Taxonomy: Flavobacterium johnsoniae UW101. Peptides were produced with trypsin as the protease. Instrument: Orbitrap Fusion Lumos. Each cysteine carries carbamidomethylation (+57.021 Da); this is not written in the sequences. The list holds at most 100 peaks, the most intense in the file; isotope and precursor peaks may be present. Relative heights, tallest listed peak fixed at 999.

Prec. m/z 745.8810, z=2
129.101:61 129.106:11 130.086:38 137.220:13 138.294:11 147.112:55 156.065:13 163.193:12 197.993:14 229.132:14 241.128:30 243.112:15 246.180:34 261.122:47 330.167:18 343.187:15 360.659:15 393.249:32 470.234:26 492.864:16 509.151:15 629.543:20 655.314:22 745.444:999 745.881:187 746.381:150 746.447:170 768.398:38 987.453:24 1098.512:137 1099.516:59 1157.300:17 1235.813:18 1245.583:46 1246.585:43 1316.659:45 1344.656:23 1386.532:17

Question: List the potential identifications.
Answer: TRPDNALTNDFVK
Certainty: 99%

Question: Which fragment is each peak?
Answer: precursor++ 745.881, precursor++ iso1 746.381, b10 1098.512, y1-H2O 129.101, b10 iso1 1099.516, y1 147.112, b11 1245.583, a12 1316.659, b11 iso1 1246.585, b7 768.398, y1-NH3 130.086, y2 246.180, y3 393.249, b2-NH3 241.128, b4 470.234, b12 1344.656, b6 655.314

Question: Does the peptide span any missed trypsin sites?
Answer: None.

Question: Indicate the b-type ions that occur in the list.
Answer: b4, b6, b7, b10, b11 and b12.

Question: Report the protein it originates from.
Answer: ATPase associated with various cellular activities, AAA_3 (Fjoh_1950, A5FII6), residues 236 to 248.

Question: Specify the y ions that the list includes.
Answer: y1, y2 and y3.